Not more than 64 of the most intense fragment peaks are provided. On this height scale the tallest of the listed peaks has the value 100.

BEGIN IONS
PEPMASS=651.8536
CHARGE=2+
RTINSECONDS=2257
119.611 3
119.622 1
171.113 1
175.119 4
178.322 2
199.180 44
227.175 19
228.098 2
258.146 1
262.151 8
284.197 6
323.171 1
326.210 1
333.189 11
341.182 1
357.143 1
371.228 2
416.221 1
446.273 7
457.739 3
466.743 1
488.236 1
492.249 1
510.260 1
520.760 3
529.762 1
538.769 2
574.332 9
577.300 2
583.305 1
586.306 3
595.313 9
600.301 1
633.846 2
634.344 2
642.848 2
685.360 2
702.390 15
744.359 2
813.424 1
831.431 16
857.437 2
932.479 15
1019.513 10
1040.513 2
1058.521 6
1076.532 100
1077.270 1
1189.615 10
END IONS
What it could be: {"ILGSTEQQLASR": "99%"}
Bonds covered: 11 of 11
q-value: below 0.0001
Neutral mass: 1301.693 Da
Assignments: 175.12 -> y1, 262.15 -> y2, 333.19 -> y3, 446.27 -> y4, 574.33 -> y5, 702.39 -> y6, 831.43 -> y7, 416.22 -> y7^2, 932.48 -> y8, 466.74 -> y8^2, 1019.51 -> y9, 510.26 -> y9^2, 1076.53 -> y10, 538.77 -> y10^2, 1189.62 -> y11, 595.31 -> y11^2, 227.18 -> b2, 284.20 -> b3, 371.23 -> b4, 857.44 -> b8, 685.36 -> y6-NH3, 813.42 -> y7-H2O, 457.74 -> y8-H2O^2, 1058.52 -> y10-H2O, 529.76 -> y10-H2O^2, 586.31 -> y11-H2O^2, 583.31 -> b6-H2O, 199.18 -> a2, 642.85 -> precursor-H2O^2, 171.11 -> int. LG, 258.15 -> int. LGS

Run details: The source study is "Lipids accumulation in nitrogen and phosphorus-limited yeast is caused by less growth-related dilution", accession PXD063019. Organisms in this study: Yarrowia lipolytica and Rhodotorula toruloides. Sample details: strain: IFO0880; material: cells; method: label-free data-dependent acquisition, Orbitrap Fusion Lumos. The protease here was trypsin. Fragmentation was carried out by HCD.